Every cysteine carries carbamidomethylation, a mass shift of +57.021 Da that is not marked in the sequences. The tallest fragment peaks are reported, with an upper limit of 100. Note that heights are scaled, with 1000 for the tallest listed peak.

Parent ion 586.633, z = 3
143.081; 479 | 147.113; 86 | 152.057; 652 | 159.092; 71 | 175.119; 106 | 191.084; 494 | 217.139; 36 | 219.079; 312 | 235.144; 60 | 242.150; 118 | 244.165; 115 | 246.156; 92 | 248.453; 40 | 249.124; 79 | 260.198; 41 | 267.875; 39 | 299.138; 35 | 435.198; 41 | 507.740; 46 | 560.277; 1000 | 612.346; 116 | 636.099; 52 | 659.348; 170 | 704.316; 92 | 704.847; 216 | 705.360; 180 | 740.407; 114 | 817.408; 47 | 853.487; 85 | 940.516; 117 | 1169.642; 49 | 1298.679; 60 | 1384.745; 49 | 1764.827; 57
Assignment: SMIQEGTASIQSQHLK
Estimated probability: 0.99
Modified residues: none
Elemental formula: C73H124N22O26S
Theoretical neutral mass: 1756.8778 Da
Matched intensity: 31%
Backbone bonds with an ion: 9 of 15
Protein match: Poly(3-hydroxyalkanoate) polymerase subunit PhaE (AC7.3, Q7JNR0)
Taxon: Caenorhabditis elegans
Identified fragments: 147.113 y1 +K, 260.198 y2 +L, 612.346 y5 +SQH, 740.407 y6 +Q, 853.487 y7 +I, 940.516 y8 +S, 1169.642 y11 +GTA, 1298.679 y12 +E, 219.079 b2 +SM, 705.360 y13-NH3++, 191.084 a2

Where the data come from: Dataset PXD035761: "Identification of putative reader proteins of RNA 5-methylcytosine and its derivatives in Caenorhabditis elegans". Material from Caenorhabditis elegans was analysed. Sample details: material: whole worm lysate, RNA bait pulldown; time: gravid adult; medium: NGM plates with E. coli HB101. The enzyme used for digestion was trypsin. MS used: Q Exactive. Processing: isotope clusters collapsed and converted to charge 1; other peaks left as measured.